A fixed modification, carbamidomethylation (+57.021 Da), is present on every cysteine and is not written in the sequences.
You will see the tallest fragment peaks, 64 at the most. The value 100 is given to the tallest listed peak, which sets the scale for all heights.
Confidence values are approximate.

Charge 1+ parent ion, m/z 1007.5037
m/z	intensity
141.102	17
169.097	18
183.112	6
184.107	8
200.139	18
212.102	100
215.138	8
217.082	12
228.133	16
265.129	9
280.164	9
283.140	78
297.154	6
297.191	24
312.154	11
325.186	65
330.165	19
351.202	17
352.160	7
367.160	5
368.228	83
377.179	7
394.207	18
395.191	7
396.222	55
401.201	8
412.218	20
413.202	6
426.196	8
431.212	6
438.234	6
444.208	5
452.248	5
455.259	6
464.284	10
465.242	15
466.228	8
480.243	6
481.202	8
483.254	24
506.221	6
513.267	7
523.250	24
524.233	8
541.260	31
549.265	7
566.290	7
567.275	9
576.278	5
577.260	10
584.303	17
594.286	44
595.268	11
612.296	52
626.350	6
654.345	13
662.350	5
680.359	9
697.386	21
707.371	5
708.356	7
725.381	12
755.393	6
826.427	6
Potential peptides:
* APNISEITY (confident)
Calculated monoisotopic mass: 1006.4971 Da
Backbone bonds with an ion: 7 of 8
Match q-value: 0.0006
Fragment matches:
b2+	169.097
b3+	283.140
b4+	396.222
b5+	483.254
b6+	612.296
b7+	725.381
b8+	826.427
b5-H2O+	465.242
b5-NH3+	466.228
b6-H2O+	594.286
b6-NH3+	595.268
b7-H2O+	707.371
b7-NH3+	708.356
a2+	141.102
a4+	368.228
a5+	455.259
a6+	584.303
a7+	697.386
internal-ISE-H2O	312.154
internal-PNI	325.186
internal-ISE	330.165
internal-PNIS	412.218
internal-SEIT	431.212
internal-NISE	444.208
internal-PNISE	541.260
internal-PNISEI	654.345

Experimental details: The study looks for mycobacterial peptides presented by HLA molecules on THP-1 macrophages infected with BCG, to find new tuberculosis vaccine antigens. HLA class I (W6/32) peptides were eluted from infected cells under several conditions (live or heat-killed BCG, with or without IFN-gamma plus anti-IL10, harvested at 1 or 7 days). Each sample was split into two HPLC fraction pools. Conditions of this sample: organism: Homo sapiens infected with Mycobacterium bovis BCG; strain: THP-1; material: macrophage-like cells (PMA-differentiated); treatment: infection with BCG-GFP; extract: HLA class I-bound peptides (W6/32 immunoprecipitation); fraction: pooled odd HPLC fractions. The peptides were not produced by a protease digestion step. Measurements were performed with Orbitrap Fusion Lumos as the instrument.